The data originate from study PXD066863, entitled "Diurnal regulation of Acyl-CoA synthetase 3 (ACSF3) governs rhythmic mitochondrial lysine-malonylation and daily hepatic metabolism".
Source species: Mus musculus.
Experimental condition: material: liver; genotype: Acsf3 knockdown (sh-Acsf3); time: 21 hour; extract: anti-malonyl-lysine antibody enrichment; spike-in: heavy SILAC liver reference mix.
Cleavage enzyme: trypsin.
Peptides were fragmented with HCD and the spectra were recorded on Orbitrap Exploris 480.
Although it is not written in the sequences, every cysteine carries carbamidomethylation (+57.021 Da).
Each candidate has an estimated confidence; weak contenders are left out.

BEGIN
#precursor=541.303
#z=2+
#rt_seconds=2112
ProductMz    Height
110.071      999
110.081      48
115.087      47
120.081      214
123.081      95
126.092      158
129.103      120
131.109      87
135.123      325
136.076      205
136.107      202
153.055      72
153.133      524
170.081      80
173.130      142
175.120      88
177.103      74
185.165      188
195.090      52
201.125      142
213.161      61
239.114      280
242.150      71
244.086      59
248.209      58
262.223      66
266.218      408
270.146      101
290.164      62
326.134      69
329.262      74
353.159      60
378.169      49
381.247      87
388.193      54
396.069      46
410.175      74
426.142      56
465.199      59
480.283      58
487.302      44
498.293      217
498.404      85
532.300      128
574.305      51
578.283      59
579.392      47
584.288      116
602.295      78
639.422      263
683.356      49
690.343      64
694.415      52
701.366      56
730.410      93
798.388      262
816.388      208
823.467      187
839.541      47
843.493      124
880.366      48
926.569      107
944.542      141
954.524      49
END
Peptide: HTLSYVDIK(+6) 99%
Mods: a heavy SILAC label on K9
Molecular formula: C43[13C]6H78N12O15
Monoisotopic mass: 1080.5911 Da
Bond coverage: 7 of 8
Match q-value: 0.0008
Species: Mus musculus
Observed mass: 1080.591 Da
Fragment assignments: 110.07 is immonium H; 153.13 is y1+; 266.22 is y2+; 135.12 is y1-H2O+; 239.11 is b2+; 816.39 is b7+; 136.08 is immonium Y; 136.11 is y1-NH3+; 201.13 is int LS; 173.13 is int LS-CO; 944.54 is y8+; 532.30 is parent-H2O++; 843.49 is y7+; 584.29 is b5-H2O+; 730.41 is y6+; 381.25 is y3+; 602.30 is b5+; 465.20 is int SYVD; 248.21 is y2-H2O+; 701.37 is b6+; 378.17 is int YVD; 683.36 is b6-H2O+